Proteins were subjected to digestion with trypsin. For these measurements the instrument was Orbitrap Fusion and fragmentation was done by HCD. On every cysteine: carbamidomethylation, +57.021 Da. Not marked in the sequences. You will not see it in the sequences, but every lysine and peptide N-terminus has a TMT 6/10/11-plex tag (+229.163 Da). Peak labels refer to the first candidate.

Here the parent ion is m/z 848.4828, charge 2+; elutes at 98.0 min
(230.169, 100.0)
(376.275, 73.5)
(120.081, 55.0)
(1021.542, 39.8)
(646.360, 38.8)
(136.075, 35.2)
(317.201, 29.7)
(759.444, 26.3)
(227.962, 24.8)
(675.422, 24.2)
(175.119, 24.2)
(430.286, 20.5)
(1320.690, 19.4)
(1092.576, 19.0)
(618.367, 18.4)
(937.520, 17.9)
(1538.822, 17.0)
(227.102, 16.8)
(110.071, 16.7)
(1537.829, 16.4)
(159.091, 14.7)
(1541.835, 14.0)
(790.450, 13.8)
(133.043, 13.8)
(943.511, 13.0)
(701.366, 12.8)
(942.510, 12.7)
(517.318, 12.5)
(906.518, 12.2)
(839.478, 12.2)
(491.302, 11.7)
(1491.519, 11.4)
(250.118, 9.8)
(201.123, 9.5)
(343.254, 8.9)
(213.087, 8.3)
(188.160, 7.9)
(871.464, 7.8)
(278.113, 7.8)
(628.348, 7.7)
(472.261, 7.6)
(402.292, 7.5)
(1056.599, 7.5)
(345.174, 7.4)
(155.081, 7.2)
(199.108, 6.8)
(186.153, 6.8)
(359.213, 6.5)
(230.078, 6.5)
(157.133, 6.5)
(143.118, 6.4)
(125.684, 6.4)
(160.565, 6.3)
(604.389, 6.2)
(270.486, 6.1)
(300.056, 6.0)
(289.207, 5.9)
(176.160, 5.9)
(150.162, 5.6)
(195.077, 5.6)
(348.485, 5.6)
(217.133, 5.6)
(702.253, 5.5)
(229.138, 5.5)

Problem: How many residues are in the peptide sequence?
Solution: Length: 11 residues.

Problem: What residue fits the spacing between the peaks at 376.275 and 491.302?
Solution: The residue mass of aspartate (D) is 115.027, which matches the gap of 115.027.

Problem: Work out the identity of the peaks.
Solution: 120.081 F immonium; 201.123 int(LS); 230.169 intact tag; 289.207 a1; 317.201 b1; 376.275 y1; 402.292 a2; 430.286 b2; 491.302 y2; 517.318 b3; 604.389 y3; 618.367 a4; 628.348 b4-H2O; 646.360 b4; 675.422 y4; 759.444 b5; 790.450 y5; 839.478 p-H2O²⁺; 906.518 b6; 937.520 y6; 1021.542 b7; 1092.576 b8; 1320.690 b10

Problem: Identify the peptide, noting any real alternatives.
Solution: SLSELFDALDK
Match confidence: 0.99